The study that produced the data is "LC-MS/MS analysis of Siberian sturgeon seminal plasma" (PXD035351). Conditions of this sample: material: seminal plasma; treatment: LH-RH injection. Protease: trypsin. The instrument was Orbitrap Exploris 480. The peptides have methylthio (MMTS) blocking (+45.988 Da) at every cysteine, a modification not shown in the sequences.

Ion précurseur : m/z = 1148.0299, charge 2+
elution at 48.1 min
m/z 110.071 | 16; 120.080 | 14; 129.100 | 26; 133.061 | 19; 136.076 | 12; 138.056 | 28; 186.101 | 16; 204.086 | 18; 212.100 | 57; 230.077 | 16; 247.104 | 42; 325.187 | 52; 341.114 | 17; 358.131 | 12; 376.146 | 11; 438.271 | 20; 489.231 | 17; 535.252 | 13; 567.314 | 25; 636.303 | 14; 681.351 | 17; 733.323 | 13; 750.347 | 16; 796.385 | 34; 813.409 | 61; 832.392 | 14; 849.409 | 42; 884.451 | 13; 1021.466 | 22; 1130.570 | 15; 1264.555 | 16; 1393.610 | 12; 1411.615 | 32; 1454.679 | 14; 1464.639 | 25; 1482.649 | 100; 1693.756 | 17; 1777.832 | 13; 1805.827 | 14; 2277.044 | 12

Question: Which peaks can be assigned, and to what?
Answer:
* 133.061 = y1+ +N
* 247.104 = y2+ +N
* 376.146 = y3+ +E
* 489.231 = y4+ +L
* 813.409 = y7+ +PNI
* 884.451 = y8+ +A
* 535.252 = b5+
* 636.303 = b6+ +T
* 750.347 = b7+ +N
* 849.409 = b8+ +V
* 1021.466 = b10+ +GD
* 1264.555 = b13+ +EGG
* 1411.615 = b14+ +F
* 1482.649 = b15+ +A
* 1693.756 = b17+ +PN
* 230.077 = y2-NH3+
* 358.131 = y3-H2O+
* 796.385 = y7-NH3+
* 733.323 = b7-NH3+
* 832.392 = b8-NH3+
* 1393.610 = b14-H2O+
* 1464.639 = b15-H2O+
* 325.187 = internal-PNI
* 438.271 = internal-PNIL
* 567.314 = internal-PNILE
* 120.080 = immonium F
* 136.076 = immonium Y

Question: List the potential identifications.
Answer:
#1 YGKDATNVGDEGGFAPNILENN (confidence 99%)

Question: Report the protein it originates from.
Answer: phosphopyruvate hydratase (ENO3, A0AAD8CMU5, Acipenser oxyrinchus), residues 200 to 221.